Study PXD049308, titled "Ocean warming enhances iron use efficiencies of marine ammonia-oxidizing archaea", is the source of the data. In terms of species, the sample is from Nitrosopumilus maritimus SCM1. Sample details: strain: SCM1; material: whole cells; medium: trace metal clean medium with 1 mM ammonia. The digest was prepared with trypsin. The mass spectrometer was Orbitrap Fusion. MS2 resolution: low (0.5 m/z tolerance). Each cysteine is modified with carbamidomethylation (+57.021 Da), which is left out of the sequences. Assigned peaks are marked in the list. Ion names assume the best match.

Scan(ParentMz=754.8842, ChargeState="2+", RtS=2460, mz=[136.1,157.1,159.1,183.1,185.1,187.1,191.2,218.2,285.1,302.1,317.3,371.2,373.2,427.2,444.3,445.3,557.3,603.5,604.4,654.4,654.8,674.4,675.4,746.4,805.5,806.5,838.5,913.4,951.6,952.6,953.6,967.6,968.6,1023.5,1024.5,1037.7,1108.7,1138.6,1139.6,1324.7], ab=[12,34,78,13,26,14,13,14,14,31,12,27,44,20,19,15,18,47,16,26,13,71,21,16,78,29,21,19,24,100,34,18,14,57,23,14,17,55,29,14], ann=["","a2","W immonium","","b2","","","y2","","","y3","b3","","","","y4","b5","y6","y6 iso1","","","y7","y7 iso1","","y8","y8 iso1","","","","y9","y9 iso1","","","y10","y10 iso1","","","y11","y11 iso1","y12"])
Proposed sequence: LAWDAFMAGTQVAK [near certain, 99%]
Mods: none
Formula: C69H105N17O19S
Calculated monoisotopic mass: 1507.7493 Da
Mass error: +3.0 ppm
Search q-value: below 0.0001
Protein's organism: Nitrosopumilus maritimus
Measured neutral mass: 1507.754 Da